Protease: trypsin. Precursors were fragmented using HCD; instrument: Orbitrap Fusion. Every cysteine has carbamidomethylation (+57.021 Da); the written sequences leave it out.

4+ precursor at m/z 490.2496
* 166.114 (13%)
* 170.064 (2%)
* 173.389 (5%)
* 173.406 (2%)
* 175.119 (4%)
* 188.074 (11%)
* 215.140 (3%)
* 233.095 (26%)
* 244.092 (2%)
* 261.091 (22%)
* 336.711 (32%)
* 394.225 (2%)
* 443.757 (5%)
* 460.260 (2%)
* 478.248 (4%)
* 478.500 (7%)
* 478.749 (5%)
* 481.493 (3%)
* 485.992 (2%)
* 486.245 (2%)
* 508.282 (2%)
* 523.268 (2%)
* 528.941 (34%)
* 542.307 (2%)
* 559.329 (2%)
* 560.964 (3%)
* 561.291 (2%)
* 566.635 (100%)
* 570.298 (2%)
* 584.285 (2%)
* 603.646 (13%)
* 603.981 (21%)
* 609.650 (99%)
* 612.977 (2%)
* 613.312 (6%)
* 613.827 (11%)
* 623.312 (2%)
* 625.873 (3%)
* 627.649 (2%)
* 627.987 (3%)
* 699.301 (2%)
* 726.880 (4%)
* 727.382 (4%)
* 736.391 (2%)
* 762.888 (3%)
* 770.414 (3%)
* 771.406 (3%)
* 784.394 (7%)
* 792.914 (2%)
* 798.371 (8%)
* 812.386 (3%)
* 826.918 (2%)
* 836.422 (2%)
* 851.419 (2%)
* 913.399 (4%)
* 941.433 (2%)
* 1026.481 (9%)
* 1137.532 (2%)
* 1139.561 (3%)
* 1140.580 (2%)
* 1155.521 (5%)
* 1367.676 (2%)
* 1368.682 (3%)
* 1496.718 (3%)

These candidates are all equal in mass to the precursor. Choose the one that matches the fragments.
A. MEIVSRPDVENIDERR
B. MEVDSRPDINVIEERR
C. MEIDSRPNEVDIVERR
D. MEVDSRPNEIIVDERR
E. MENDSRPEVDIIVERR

The answer is MEIDSRPNEVDIVERR, option C. b and y ion matches: 8 for A, 6 for B, 14 for C, 7 for D and 8 for E.

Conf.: confident, 99%
Fragment annotation: y14 3+ 566.64 | y15 3+ 609.65 | y13 3+ 528.94 | y5 2+ 336.71 | a2 233.10 | b2 261.09 | y2 2+ 166.11 | y10 2+ 613.83 | y13-NH3 2+ 784.39 | y7 2+ 443.76 | y1 175.12 | y12-NH3 2+ M+1 727.38 | y12-NH3 2+ 726.88 | y6-NH3 770.41 | y4 559.33 | y4-NH3 542.31 | y8 2+ 508.28 | precursor-NH3 4+ 485.99 | y3 460.26 | y6 2+ 394.23 | y13 2+ 792.91 | internal NE 244.09 | precursor-NH3 4+ M+1 486.25